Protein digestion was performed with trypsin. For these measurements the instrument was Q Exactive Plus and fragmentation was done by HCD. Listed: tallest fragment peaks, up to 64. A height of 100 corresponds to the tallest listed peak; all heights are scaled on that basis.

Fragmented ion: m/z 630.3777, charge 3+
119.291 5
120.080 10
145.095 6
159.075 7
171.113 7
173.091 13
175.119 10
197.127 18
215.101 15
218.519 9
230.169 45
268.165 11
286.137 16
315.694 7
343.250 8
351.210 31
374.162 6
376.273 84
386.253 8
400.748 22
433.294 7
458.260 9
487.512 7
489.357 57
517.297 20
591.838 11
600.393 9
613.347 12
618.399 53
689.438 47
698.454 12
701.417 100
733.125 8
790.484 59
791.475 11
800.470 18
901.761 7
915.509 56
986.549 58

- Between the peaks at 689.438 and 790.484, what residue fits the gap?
  The separation is 101.046, consistent with threonine (T) at residue mass 101.048.

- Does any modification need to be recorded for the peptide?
  Modified: yes (a TMT 6/10/11-plex tag on the N-terminus and a TMT 6/10/11-plex tag on K14).

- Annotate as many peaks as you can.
  376.27 y1, 489.36 y2, 618.40 y3, 689.44 y4, 790.48 y5, 386.25 b2, 517.30 b3, 701.42 b5, 915.51 b7, 986.55 b8, 600.39 y3-H2O, 145.10 internal TA-CO, 171.11 internal AV, 173.09 internal TA, 215.10 internal VD, 286.14 internal AVD, 230.17 tag ion

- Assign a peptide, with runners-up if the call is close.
  [+229.1629]-GVMLAVDAITAELK[+229.1629] (confident)

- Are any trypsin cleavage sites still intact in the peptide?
  None.

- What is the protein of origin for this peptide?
  60 kDa heat shock protein, mitochondrial (HSPD1, Q5ZL72), residues 143 to 156.

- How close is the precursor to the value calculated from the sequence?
  Calculated m/z: 630.3776; error: +0.2 ppm.

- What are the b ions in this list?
  b2, b3, b5, b7 and b8.